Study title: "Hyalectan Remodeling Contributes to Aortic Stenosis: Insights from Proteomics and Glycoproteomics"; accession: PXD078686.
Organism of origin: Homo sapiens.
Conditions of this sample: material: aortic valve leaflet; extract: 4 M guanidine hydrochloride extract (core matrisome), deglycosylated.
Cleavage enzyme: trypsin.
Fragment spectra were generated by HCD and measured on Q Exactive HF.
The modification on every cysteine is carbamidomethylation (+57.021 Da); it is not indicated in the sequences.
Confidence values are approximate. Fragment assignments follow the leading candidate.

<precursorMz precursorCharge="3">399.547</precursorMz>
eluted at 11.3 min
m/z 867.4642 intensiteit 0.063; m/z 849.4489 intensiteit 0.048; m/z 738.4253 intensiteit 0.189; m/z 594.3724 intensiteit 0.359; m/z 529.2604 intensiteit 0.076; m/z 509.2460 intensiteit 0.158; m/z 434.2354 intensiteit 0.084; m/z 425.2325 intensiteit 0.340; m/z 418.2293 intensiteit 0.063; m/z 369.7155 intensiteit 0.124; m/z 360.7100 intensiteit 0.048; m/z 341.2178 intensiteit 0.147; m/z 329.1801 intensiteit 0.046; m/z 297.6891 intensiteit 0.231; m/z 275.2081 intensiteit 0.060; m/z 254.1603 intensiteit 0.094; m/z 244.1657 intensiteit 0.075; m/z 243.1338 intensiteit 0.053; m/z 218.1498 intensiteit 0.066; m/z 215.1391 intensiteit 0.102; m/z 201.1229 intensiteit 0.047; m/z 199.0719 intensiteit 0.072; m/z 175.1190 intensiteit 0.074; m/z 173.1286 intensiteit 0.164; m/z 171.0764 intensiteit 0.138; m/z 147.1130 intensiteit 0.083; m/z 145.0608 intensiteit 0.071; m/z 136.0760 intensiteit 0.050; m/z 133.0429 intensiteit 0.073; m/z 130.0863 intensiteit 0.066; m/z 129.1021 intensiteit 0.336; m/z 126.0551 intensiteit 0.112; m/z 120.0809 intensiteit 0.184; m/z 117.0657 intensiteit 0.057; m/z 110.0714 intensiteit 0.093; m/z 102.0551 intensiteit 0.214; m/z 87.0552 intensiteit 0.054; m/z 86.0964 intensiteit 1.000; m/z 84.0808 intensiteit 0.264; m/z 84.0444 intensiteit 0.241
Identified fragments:
84.0444	E-H2O immonium
84.0808	K-NH3 immonium
86.0964	L/I immonium
102.0551	a1
117.0657	internal GS-CO
129.1021	y1-H2O
130.0863	y1-NH3
145.0608	internal GS
147.1130	y1
173.1286	internal SL-CO
199.0719	b2-H2O
201.1229	internal SL
215.1391	internal LE-CO
243.1338	internal LE
244.1657	y2
254.1603	internal PR
297.6891	y5^2
341.2178	y3
360.7100	y7-H2O^2
369.7155	y7^2
425.2325	y8-H2O^2
434.2354	y8^2
594.3724	y5
738.4253	y7
849.4489	y8-H2O
867.4642	y8
ID: ESLEGSPRPPK (0.99)
PTMs: none; Calculated mass: 1195.6197 Da; Bond coverage: 6 of 10; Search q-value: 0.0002; Organism: Homo sapiens; Measured neutral mass: 1195.619 Da; Order taken from the database: E1-L3, G5-S6, P7-R8